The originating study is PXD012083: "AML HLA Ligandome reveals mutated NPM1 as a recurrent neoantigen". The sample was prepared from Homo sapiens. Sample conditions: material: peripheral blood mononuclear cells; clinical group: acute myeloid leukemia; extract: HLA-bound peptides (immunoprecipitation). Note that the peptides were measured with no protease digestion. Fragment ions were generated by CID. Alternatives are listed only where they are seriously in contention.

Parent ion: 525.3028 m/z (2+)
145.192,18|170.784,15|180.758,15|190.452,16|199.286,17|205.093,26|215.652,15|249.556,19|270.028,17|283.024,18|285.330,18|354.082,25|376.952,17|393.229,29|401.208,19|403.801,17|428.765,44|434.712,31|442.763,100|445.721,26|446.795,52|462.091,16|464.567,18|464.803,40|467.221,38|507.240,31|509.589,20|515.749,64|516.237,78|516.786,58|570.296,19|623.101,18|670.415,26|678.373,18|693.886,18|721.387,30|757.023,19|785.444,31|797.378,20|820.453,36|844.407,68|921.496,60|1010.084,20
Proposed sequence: KTVVNKDVF
Confidence: very strong, 99%
Modifications: none | Formula: C48H80N12O14 | Bond coverage: 6 of 8 | From protein: Large ribosomal subunit protein eL27 (RPL27, P61353) | Position in protein: 93-101 | Organism: Homo sapiens | Precursor neutral mass: 1048.591 Da
Assignments:
  393.229 b7²⁺
  442.763 b8²⁺
  516.786 p-NH3²⁺
  670.415 b6
  721.387 y6
  785.444 b7
  820.453 y7
  921.496 y8